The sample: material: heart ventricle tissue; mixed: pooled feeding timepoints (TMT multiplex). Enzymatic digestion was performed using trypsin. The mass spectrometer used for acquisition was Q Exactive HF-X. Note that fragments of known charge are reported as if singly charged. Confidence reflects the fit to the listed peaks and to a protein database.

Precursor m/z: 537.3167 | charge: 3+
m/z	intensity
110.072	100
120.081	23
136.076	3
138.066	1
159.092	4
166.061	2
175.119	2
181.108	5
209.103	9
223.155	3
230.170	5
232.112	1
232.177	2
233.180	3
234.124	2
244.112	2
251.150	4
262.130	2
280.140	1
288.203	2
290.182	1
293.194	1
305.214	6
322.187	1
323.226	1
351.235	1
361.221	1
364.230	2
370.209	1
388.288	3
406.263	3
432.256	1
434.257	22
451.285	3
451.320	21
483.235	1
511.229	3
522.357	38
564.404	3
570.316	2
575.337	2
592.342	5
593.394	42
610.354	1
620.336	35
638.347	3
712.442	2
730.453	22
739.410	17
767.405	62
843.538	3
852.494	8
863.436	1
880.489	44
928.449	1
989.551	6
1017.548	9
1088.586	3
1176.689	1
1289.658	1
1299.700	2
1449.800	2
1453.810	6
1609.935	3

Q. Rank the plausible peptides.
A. (+304.21)-EWFLHAAK(+304.21) - 99%

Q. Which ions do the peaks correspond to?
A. imm. H (110.072) | imm. F (120.081) | imm. W (159.092) | internal-HA-CO (181.108) | internal-HA (209.103) | internal-LH-CO (223.155) | internal-LH (251.150) | internal-HAA (280.140) | cleaved tag (305.214) | internal-LHA (322.187) | a1 (406.263) | b1 (434.257) | y1 (451.320) | y2 (522.357) | a2 (592.342) | y3 (593.394) | b2 (620.336) | y4-H2O (712.442) | y4 (730.453) | a3 (739.410) | b3 (767.405) | y5 (843.538) | a4 (852.494) | b4 (880.489) | a5 (989.551) | b5 (1017.548) | b6 (1088.586) | y7 (1176.689) | precursor (1609.935)

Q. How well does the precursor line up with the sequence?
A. The error is +0.6 ppm relative to the theoretical m/z of 537.3164.

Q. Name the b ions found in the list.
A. b1, b2, b3, b4, b5 and b6.

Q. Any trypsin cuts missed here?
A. No missed sites.

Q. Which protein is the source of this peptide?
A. Glucose-6-phosphate isomerase (GPI, A0A9F2WK37), residues 200 to 207.